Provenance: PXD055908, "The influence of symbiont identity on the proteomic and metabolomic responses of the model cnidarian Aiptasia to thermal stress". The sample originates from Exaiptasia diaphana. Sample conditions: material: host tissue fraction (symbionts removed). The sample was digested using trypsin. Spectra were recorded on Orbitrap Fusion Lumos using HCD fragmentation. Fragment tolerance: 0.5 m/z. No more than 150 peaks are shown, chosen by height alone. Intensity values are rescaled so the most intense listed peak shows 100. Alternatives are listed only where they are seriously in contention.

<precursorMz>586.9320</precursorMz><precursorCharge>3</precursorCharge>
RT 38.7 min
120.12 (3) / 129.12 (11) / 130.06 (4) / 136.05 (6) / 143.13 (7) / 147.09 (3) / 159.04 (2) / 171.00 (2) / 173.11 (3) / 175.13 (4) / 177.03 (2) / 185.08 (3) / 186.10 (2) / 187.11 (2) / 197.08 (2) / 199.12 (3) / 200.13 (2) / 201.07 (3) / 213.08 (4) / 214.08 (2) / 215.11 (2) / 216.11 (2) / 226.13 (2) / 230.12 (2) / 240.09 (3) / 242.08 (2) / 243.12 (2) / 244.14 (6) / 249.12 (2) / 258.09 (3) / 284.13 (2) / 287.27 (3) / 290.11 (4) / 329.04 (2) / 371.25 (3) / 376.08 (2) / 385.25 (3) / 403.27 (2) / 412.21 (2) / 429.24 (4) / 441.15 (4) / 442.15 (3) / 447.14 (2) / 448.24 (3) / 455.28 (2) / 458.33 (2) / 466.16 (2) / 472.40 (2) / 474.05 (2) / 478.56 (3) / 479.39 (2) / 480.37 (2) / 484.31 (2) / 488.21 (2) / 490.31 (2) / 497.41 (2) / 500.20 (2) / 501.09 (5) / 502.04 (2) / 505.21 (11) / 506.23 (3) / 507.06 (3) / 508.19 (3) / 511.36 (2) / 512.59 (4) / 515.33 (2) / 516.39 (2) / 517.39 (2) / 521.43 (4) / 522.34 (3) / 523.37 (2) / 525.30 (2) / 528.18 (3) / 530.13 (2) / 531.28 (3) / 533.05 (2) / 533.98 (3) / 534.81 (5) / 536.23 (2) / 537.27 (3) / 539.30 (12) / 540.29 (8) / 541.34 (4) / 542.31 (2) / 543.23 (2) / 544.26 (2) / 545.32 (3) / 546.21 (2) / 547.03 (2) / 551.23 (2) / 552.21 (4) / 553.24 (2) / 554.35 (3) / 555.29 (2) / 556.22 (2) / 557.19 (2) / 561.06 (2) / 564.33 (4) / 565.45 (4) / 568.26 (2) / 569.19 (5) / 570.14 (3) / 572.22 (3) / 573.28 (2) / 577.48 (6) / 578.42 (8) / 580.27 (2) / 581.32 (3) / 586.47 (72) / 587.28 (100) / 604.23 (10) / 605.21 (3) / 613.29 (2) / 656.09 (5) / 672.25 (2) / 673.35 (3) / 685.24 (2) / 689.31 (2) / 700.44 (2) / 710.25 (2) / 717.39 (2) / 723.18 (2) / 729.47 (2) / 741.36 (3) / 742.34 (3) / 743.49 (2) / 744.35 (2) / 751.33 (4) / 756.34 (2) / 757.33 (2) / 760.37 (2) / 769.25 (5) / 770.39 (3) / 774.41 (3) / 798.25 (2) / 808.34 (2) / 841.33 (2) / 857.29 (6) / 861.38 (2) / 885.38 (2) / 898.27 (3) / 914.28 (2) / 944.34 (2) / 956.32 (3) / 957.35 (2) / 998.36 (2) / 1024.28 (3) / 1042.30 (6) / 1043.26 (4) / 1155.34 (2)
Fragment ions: 505.21 y5, 129.12 y1-H2O, 604.23 y6, 578.42 b11²⁺, 244.14 y2, 1042.30 b10, 769.25 b7, 1043.26 b10+i, 552.21 y11²⁺, 147.09 y1, 448.24 y4, 506.23 y5+i, 605.21 y6+i, 385.25 b7²⁺, 770.39 b7+i, 898.27 b8, 774.41 y8, 1155.34 b11, 177.03 b2-H2O, 488.21 y5-NH3, 861.38 y9, 717.39 y7, 226.13 y2-H2O
Candidate: GHDEC[+57.0215]GIESGIVGGM[+15.9949]PK
Reliability: 0.99
Formula: C71H115N21O27S2; Theoretical neutral mass: 1757.7713 Da; Mass error: +1.6 ppm; Matched intensity: 16%; Backbone bonds with an ion: 10 of 16; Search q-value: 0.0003; Organism: Exaiptasia diaphana; Observed mass: 1757.774 Da